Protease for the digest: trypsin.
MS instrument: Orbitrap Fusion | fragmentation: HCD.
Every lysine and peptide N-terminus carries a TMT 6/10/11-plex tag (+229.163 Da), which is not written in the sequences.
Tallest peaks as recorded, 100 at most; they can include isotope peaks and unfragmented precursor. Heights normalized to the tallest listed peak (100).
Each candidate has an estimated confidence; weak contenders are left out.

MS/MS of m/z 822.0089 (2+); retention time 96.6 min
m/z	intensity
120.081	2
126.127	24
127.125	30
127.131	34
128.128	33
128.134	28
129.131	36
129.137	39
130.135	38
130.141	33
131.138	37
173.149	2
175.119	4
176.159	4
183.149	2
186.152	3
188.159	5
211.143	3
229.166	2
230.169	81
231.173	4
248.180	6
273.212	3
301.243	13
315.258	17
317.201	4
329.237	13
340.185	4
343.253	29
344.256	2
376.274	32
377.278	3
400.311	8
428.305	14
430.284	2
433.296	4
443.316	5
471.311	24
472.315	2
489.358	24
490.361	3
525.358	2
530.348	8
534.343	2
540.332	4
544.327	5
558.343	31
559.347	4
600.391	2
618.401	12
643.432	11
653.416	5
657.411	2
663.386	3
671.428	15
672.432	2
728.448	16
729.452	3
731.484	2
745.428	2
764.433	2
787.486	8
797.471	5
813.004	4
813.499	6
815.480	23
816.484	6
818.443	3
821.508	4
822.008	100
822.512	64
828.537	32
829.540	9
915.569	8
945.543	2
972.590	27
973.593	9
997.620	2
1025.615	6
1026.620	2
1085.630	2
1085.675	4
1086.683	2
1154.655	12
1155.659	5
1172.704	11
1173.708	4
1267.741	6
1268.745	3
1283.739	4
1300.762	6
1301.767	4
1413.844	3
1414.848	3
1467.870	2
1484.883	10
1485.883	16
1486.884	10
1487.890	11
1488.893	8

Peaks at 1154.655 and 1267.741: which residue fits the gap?
The separation is 113.086, consistent with leucine or isoleucine (L/I) at residue mass 113.084.

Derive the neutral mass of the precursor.
1642.003 Da = 2 × (m/z − 1.00728).

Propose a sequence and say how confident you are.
{"LQSIGSPLELK": 0.99}

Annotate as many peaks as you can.
376.274,y1
489.358,y2
618.401,y3
731.484,y4
828.537,y5
915.569,y6
972.590,y7
1085.675,y8
1172.704,y9
1300.762,y10
343.253,b1
471.311,b2
558.343,b3
671.428,b4
728.448,b5
815.480,b6
1025.615,b8
1154.655,b9
1267.741,b10
600.391,y3-H2O
1283.739,y10-NH3
540.332,b3-H2O
653.416,b4-H2O
797.471,b6-H2O
315.258,a1
443.316,a2
530.348,a3
643.432,a4
787.486,a6
997.620,a8
813.004,p-H2O++
813.499,p-NH3++
822.008,p++
183.149,internal-PL-CO
211.143,internal-PL
340.185,internal-PLE
230.169,tag ion
126.127,reporter ion
127.125,reporter ion
127.131,reporter ion
128.128,reporter ion
128.134,reporter ion
129.131,reporter ion
129.137,reporter ion
130.135,reporter ion
130.141,reporter ion
131.138,reporter ion
231.173,tag ion isotope
344.256,b1 isotope
377.278,y1 isotope
472.315,b2 isotope
490.361,y2 isotope
559.347,b3 isotope
672.432,b4 isotope
729.452,b5 isotope
816.484,b6 isotope
822.512,p++ isotope
829.540,y5 isotope
973.593,y7 isotope
1026.620,b8 isotope
1086.683,y8 isotope
1155.659,b9 isotope
1173.708,y9 isotope
1268.745,b10 isotope
1301.767,y10 isotope

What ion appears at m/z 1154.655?
The signal at m/z 1154.655 corresponds to b9, namely the first 9 residues (LQSIGSPLE), charge 1+.

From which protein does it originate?
Engulfment ABC transporter in the ovary, isoform B (Eato, Q0E8Q7), residues 669 to 679.

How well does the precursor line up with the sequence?
Error -2.3 ppm vs. calculated m/z 822.0108.